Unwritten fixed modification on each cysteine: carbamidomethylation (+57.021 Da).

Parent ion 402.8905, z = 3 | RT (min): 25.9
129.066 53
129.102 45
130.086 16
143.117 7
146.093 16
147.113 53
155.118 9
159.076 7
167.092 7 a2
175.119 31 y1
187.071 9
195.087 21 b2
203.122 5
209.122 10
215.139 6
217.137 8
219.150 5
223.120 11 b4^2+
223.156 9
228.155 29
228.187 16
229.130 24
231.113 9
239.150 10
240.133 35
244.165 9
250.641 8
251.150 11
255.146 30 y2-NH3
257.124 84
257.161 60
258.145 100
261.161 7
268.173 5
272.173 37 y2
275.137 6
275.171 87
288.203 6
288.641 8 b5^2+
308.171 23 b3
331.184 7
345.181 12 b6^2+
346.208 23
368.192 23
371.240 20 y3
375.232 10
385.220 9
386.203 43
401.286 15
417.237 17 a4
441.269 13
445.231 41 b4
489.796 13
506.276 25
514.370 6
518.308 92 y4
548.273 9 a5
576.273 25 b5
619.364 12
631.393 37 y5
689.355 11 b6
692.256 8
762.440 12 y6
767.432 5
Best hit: GHLHMLFVPR
Reliability: 99%
Runners-up: none in contention
Modified residues: none; Formula: C56H87N17O11S; Precursor mass error: +0.4 ppm; Bonds covered: 8 of 9; From protein: Lymphocyte antigen 96 (LY96, F6SZC9); Position in protein: 72-81; Order not fixed by the main ion series: G1-H2

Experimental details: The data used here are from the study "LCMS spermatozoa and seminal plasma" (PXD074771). The sample analysed here came from Equus caballus. Experimental condition: material: seminal plasma. The sample was digested using trypsin. Run on Q Exactive HF, fragmented with HCD.